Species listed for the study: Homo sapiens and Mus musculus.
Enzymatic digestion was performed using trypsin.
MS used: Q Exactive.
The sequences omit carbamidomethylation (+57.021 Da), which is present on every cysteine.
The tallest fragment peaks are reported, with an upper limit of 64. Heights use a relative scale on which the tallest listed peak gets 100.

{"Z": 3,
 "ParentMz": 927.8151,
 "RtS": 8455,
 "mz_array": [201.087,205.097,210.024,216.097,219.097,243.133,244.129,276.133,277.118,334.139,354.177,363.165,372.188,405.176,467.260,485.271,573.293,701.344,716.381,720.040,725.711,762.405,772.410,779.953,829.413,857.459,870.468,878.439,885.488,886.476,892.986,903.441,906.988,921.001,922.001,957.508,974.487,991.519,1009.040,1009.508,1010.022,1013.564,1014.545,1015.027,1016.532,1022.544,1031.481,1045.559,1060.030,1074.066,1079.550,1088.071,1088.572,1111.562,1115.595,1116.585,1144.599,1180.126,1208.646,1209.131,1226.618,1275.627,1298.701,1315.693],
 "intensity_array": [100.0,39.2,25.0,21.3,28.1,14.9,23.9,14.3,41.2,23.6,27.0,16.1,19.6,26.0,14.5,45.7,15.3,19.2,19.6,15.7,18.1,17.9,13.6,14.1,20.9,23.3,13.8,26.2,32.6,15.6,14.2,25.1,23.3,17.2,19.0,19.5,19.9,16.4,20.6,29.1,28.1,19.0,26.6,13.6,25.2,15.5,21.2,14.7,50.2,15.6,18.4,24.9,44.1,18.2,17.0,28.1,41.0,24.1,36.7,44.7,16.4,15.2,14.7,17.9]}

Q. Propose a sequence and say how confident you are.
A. ADGKISEQSDAKLKEIVTNFLAGFEA
P(correct): 99%

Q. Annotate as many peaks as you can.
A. 201.087 y2-H2O, 216.097 a3, 219.097 y2, 276.133 AGF internal, 334.139 GFE internal, 354.177 b4-H2O, 363.165 TNF internal, 372.188 b4, 405.176 y4-H2O, 467.260 b5-H2O, 485.271 b5, 701.344 b7, 829.413 b8, 857.459 b16++, 906.988 b17++, 957.508 b18++, 1014.545 b19++, 1031.481 b10, 1079.550 b20-NH3++, 1088.071 b20++, 1088.572 b20++ 13C, 1144.599 b21++, 1180.126 b22++, 1208.646 b23++